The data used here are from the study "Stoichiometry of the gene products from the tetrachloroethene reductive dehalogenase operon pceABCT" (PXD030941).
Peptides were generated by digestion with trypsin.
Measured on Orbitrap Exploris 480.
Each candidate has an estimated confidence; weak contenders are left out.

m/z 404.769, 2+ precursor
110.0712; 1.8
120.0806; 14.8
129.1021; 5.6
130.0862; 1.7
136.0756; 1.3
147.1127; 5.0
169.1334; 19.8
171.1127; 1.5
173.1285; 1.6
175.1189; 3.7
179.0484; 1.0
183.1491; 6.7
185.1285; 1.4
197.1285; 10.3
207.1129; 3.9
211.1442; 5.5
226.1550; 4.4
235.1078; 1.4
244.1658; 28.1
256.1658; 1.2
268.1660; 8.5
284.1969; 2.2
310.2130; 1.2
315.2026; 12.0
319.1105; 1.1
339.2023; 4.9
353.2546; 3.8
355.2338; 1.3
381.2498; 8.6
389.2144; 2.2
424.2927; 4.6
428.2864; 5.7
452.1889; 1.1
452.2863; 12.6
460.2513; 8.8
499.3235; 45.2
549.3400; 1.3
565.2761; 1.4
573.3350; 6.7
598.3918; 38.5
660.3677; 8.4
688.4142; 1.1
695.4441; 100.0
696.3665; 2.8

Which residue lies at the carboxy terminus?
K (lysine).

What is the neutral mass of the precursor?
A neutral mass of 807.523 Da follows from (m/z − 1.00728) × 2.

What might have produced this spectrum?
LPVAIAPK
Confidence in the match: firm

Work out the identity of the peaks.
m/z 695.4441: y(7)
m/z 499.3235: y(5)
m/z 598.3918: y(6)
m/z 244.1658: y(2)
m/z 169.1334: int PV-CO
m/z 452.2863: int PVAIA
m/z 315.2026: y(3)
m/z 197.1285: int PV
m/z 381.2498: b(4)
m/z 268.1660: int PVA
m/z 183.1491: a(2)
m/z 428.2864: y(4)
m/z 129.1021: y(1)-H2O
m/z 211.1442: b(2)
m/z 147.1127: y(1)
m/z 226.1550: y(2)-H2O
m/z 353.2546: a(4)
m/z 284.1969: int VAI
m/z 130.0862: y(1)-NH3
m/z 171.1127: int VA
m/z 185.1285: int AI
m/z 549.3400: int PVAIAP
m/z 355.2338: int VAIA
m/z 310.2130: b(3)
m/z 256.1658: int AIA

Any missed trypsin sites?
The peptide contains none.

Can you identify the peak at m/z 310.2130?
The peak at m/z 310.2130 belongs to b(3), i.e. the first 3 residues (LPV), charge 1+.